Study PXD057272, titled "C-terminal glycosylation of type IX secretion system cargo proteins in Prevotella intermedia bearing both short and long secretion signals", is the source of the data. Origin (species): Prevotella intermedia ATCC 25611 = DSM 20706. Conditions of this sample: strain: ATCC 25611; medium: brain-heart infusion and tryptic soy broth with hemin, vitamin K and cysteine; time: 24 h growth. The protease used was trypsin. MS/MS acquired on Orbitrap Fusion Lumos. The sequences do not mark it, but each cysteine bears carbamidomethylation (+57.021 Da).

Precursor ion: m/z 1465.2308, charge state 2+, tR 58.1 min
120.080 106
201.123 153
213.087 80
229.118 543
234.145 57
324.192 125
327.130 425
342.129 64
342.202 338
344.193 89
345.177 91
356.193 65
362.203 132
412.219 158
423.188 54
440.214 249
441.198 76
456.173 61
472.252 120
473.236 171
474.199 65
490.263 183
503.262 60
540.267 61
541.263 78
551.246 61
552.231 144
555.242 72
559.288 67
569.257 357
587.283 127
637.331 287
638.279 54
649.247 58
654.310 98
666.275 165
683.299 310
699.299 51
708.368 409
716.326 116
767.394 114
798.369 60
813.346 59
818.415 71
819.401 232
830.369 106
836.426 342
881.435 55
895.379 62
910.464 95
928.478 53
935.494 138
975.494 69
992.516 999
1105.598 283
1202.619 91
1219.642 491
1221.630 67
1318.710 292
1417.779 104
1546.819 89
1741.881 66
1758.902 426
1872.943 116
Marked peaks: 120.080 [Imm-F]; 201.123 [a2]; 213.087 [internal-PD]; 229.118 [b2]; 234.145 [y2]; 324.192 [b3-H2O]; 327.130 [internal-PDN]; 342.129 [internal-PDE]; 342.202 [b3]; 344.193 [y3-H2O]; 345.177 [y3-NH3]; 356.193 [internal-GVQA]; 362.203 [y3]; 440.214 [internal-PDNL]; 441.198 [internal-PDEV]; 456.173 [internal-ENPD]; 472.252 [y4-H2O]; 473.236 [y4-NH3]; 474.199 [internal-FPDN]; 490.263 [y4]; 540.267 [internal-PDEVV]; 569.257 [internal-PDNLE]; 637.331 [y5]; 654.310 [internal-PDEVVN]; 683.299 [internal-PDNLEN]; 708.368 [y6]; 798.369 [b7-NH3]; 818.415 [y7-H2O]; 819.401 [y7-NH3]; 836.426 [y7]; 910.464 [b8-H2O]; 928.478 [b8]; 935.494 [y8]; 975.494 [y9-NH3]; 992.516 [y9]; 1105.598 [y10]; 1202.619 [y11-NH3]; 1219.642 [y11]; 1318.710 [y12]; 1417.779 [y13]; 1546.819 [y14]; 1741.881 [y16-NH3]; 1758.902 [y16]; 1872.943 [y17]
Best match: EVIFPDNLENPDEVVNIGVQAFQQSK
Certainty: 99%
Mods: none | Formula: C130H201N33O44 | Monoisotopic mass: 2928.4505 Da | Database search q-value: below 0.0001 | From protein: Uncharacterized protein (CUB97_08005, A0A2D3M5J7) | Residues: 141-166 | Organism: Prevotella intermedia | Neutral mass: 2928.447 Da | Residues the ladder does not order: E1-V2, F4-L8, P11-D12, S25-K26